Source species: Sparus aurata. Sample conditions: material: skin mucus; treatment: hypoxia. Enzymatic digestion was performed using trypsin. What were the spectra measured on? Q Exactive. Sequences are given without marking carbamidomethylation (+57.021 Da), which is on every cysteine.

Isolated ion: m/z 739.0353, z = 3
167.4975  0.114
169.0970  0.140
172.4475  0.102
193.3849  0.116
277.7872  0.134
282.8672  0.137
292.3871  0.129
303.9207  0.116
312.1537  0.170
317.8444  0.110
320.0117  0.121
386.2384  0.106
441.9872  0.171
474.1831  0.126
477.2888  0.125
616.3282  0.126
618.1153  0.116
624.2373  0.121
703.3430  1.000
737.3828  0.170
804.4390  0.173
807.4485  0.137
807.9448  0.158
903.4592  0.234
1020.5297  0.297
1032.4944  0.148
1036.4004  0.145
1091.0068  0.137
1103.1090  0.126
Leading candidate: LGPGGLDPVDVYESLPAEMQK [60%]
Identified fragments:
312.1537  internal DPV
477.2888  b6-H2O+
703.3430  y6+
903.4592  y8+
1020.5297  b11+
1032.4944  y9+